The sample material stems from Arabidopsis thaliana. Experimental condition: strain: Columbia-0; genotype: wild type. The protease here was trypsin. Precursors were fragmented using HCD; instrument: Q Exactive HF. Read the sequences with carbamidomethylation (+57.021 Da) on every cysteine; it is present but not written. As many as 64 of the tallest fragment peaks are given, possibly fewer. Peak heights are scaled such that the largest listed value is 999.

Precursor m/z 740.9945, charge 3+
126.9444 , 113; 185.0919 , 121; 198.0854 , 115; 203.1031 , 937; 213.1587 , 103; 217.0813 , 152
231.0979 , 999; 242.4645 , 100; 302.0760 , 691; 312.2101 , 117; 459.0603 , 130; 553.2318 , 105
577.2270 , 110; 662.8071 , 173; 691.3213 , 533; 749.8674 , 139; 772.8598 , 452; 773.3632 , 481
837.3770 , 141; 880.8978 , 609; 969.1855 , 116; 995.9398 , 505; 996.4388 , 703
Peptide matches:
* TETESEYGSGGGGRTEVEYGR	90%
Explained intensity: 74%
Protein match: Uncharacterized protein At5g39570 (At5g39570, Q9FKA5)
Precursor neutral mass: 2219.962 Da
Marked peaks:
126.9444 , 113 <none>; 185.0919 , 121 <none>; 198.0854 , 115 <none>; 203.1031 , 937 <a_2>; 213.1587 , 103 <none>; 217.0813 , 152 <int. ES>
231.0979 , 999 <b_2>; 242.4645 , 100 <none>; 302.0760 , 691 <none>; 312.2101 , 117 <none>; 459.0603 , 130 <none>; 553.2318 , 105 <none>
577.2270 , 110 <none>; 662.8071 , 173 <y_13^2>; 691.3213 , 533 <y_14^2>; 749.8674 , 139 <none>; 772.8598 , 452 <y_15^2>; 773.3632 , 481 <y_15^2 M+1>
837.3770 , 141 <y_16^2>; 880.8978 , 609 <y_17^2>; 969.1855 , 116 <none>; 995.9398 , 505 <y_19^2>; 996.4388 , 703 <y_19^2 M+1>